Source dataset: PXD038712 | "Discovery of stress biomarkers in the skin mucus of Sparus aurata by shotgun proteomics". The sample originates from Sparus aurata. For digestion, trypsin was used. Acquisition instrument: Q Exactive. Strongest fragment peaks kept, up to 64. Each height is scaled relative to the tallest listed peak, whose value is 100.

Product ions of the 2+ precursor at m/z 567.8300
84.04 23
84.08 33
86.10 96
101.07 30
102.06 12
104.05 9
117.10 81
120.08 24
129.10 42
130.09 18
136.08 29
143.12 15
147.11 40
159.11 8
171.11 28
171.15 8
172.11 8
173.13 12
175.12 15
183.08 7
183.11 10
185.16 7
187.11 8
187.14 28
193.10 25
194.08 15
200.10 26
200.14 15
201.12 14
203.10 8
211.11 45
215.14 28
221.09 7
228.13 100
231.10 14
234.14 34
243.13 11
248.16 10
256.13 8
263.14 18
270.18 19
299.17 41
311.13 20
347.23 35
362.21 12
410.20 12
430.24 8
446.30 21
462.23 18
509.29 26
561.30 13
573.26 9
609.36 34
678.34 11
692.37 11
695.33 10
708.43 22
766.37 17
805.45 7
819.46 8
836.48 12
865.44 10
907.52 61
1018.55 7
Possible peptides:
#1 VQAQVYVLSK, probability 0.99
Modifications: none
Calculated mass: 1133.6445 Da
Precursor mass error: +0.9 ppm
Protein match: Elongation factor Tu (TUFM, A0A671VS84)
Taxon: Sparus aurata
Interpreted peaks: y1 +K at 147.11, y2 +S at 234.14, y3 +L at 347.23, y4 +V at 446.30, y5 +Y at 609.36, y6 +V at 708.43, y7 +Q at 836.48, y8 +A at 907.52, b2 +VQ at 228.13, b3 +A at 299.17, y1-18 at 129.10, y1-17 at 130.09, y7-17 at 819.46, y9-17 at 1018.55, y9-18^2 at 509.29, b2-17 at 211.11, b4-17 at 410.20, a2 at 200.14, internal QA-28 at 172.11, internal LS-28 at 173.13, internal LS-18 at 183.11, internal QA at 200.10, internal LS at 201.12, internal VY at 263.14, internal VYV at 362.21, internal AQVY at 462.23, immonium Q-17 at 84.04, immonium K-17 at 84.08, immonium L/I at 86.10, immonium Q at 101.07, immonium Y at 136.08